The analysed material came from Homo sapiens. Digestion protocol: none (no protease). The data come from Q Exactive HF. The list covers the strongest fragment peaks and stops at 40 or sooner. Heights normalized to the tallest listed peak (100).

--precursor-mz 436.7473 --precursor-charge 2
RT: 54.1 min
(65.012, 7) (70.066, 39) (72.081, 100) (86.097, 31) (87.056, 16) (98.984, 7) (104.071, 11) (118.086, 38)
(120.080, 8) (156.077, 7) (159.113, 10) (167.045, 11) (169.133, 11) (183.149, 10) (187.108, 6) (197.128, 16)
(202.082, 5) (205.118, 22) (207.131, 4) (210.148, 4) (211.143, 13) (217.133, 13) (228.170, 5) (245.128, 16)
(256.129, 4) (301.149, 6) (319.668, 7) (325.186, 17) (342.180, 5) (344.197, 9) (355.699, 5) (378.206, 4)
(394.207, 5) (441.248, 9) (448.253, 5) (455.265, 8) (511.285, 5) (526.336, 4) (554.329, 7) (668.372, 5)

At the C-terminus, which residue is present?
Valine, i.e. V.

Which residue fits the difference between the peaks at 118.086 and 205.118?
Between the peaks lies a gap of 87.032, matching serine (S), for which the residue mass is 87.032.

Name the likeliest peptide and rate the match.
VPFPLNSV
Probability: 0.98

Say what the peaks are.
118.09 (y1+ +V); 205.12 (y2+ +S); 197.13 (b2+ +VP); 344.20 (b3+ +F); 441.25 (b4+ +P); 554.33 (b5+ +L); 668.37 (b6+ +N); 187.11 (y2-H2O+); 301.15 (y3-H2O+); 511.29 (y5-H2O+); 169.13 (a2+); 526.34 (a5+); 183.15 (int PL-CO); 202.08 (int NS); 211.14 (int PL); 217.13 (int PF-CO); 245.13 (int PF); 325.19 (int PLN); 342.18 (int PFP); 455.27 (int PFPL); 70.07 (imm. P); 72.08 (imm. V); 86.10 (imm. L/I); 87.06 (imm. N); 120.08 (imm. F)

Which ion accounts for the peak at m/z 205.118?
The peak at m/z 205.118 is y2+: the last 2 residues (SV), charge 1+.

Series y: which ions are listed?
y1 and y2.

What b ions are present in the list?
b2, b3, b4, b5 and b6.

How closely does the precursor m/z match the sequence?
Calculated m/z 436.7475 implies an error of -0.4 ppm.